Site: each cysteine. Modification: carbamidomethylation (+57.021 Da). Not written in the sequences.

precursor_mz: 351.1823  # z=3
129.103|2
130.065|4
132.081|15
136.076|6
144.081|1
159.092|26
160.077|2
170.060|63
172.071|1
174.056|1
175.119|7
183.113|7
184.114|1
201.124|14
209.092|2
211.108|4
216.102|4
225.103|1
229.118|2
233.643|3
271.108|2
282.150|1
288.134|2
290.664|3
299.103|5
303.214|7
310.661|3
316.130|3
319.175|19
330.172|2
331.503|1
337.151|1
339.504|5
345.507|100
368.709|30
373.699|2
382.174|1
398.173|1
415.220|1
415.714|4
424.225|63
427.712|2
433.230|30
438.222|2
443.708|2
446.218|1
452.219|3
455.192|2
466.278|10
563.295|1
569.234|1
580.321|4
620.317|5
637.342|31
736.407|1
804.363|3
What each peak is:
ion	m/z
y1	175.119
y2	303.214
y3	466.278
y3++	233.643
y4	580.321
y4++	290.664
y5	637.342
y5++	319.175
y6	736.407
y6++	368.709
y7++	433.230
b2	316.130
y4-NH3	563.295
y4-NH3++	282.150
y5-NH3	620.317
y5-NH3++	310.661
y7-H2O++	424.225
b5-NH3	569.234
a2	288.134
p-NH3+++	345.507
int(GN)	172.071
int(EV-CO)	201.124
int(EV-H2O)	211.108
int(EV)	229.118
immonium Y	136.076
immonium W	159.092
Possible sequences:
1) WEVGNYKR	99%
Molecular formula: C48H70N14O13 | Calculated mass: 1050.5247 Da | Error: +0.4 ppm | Explained intensity: 72% | Cleavages seen: 7 of 7 | Measured neutral mass: 1050.525 Da | Residues the ladder does not order: none

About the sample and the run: Sample origin: Homo sapiens. MS2 fragmentation method: HCD.